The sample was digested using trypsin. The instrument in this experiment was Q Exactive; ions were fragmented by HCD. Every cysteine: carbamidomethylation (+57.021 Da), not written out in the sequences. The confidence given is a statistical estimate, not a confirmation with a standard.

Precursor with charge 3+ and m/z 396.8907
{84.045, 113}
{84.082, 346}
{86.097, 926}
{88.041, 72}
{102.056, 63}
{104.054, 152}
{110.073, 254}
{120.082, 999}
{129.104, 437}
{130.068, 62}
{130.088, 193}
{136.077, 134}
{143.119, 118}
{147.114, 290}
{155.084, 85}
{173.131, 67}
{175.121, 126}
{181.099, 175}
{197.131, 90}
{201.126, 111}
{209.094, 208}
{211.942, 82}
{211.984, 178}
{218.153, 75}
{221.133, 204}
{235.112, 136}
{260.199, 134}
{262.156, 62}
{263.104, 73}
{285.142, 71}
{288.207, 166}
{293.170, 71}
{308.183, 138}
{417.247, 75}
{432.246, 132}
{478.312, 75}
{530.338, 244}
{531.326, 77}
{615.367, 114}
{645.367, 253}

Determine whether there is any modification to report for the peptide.
No.

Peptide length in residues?
10 residues.

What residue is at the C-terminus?
Lysine, written K.

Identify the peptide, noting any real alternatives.
1) EPVTFHFLAK [almost certain, 99%]

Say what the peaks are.
147.114 -> y1+ | 218.153 -> y2+ | 478.312 -> y4+ | 615.367 -> y5+ | 308.183 -> y5++ | 432.246 -> y7++ | 129.104 -> y1-H2O+ | 130.088 -> y1-NH3+ | 201.126 -> y2-NH3+ | 209.094 -> b2-H2O+ | 102.056 -> a1+ | 197.131 -> internal PV | 84.045 -> imm. E-H2O | 84.082 -> imm. K-NH3 | 86.097 -> imm. L/I | 110.073 -> imm. H | 120.082 -> imm. F

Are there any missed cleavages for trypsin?
No, none.

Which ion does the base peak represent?
It is imm. F at m/z 120.082: the immonium ion of phenylalanine.